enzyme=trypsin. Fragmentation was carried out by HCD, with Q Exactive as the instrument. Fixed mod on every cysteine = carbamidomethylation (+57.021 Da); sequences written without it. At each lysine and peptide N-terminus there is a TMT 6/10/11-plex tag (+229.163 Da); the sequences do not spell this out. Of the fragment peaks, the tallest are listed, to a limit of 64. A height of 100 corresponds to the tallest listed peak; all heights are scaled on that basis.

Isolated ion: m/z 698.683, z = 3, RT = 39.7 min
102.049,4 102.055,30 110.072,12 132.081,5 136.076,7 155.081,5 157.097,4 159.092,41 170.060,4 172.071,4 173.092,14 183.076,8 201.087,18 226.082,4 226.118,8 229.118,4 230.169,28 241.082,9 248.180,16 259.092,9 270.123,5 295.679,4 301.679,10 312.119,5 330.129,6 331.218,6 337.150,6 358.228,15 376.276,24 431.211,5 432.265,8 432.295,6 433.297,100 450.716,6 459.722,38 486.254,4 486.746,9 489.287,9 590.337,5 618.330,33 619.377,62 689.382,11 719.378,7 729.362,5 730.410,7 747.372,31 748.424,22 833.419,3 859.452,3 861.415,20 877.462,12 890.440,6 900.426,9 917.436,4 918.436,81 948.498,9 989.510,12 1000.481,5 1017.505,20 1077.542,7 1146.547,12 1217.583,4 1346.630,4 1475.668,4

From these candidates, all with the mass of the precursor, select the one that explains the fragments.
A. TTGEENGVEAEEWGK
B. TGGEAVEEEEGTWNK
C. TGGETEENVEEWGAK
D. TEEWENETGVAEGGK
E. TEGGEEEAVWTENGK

Option A, TTGEENGVEAEEWGK. Series b and y, matched ions: 19 for A, 2 for B, 4 for C, 4 for D and 3 for E.

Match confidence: almost certain, 99%
Explained peaks:
mz,ion
433.297,y2
918.436,b7
619.377,y3
159.092,imm W
618.330,b4
747.372,b5
102.055,imm E
230.169,tag ion
376.276,y1
748.424,y4
1017.505,b8
861.415,b6
201.087,internal EA
173.092,internal EA-CO
1146.547,b9
989.510,a8
877.462,y5
301.679,y3-NH3++
900.426,b7-H2O
259.092,internal EE
241.082,internal EE-H2O
948.498,y6
489.287,b3
183.076,internal EA-H2O
432.265,b2
1077.542,y7
719.378,a5
730.410,y4-H2O
330.129,internal EAE
331.218,b1
890.440,a7
590.337,a4
729.362,b5-H2O
1000.481,b8-NH3
312.119,internal EAE-H2O
1217.583,b10
1346.630,b11
157.097,internal GV
172.071,internal NG
229.118,internal VE
1475.668,b12
859.452,y5-H2O
833.419,a6